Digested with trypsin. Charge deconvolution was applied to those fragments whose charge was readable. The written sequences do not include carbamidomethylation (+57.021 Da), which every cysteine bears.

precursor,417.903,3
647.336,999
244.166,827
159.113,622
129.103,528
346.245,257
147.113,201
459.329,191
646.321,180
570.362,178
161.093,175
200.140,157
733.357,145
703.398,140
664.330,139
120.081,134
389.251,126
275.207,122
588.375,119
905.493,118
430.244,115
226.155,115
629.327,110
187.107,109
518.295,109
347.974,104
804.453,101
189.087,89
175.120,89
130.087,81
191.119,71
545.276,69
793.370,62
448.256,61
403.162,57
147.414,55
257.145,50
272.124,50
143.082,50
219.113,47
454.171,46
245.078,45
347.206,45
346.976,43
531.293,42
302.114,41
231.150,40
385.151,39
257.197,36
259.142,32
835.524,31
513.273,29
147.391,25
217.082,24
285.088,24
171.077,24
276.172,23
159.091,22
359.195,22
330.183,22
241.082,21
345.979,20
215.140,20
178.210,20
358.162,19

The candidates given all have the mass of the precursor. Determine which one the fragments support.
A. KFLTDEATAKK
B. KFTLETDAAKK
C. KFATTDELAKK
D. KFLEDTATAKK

Best fit: C
Matched ions (b and y): 5 for A, 4 for B, 13 for C and 6 for D.

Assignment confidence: 99%
Peak labels: 147.113 (y1), 275.207 (y2), 346.245 (y3), 459.329 (y4), 588.375 (y5), 703.398 (y6), 804.453 (y7), 905.493 (y8), 276.172 (b2), 347.206 (b3), 448.256 (b4), 664.330 (b6), 793.370 (b7), 129.103 (y1-H2O), 130.087 (y1-NH3), 257.197 (y2-H2O), 570.362 (y5-H2O), 259.142 (b2-NH3), 330.183 (b3-NH3), 430.244 (b4-H2O), 531.293 (b5-H2O), 646.321 (b6-H2O), 358.162 (int(DEL)), 120.081 (F immonium)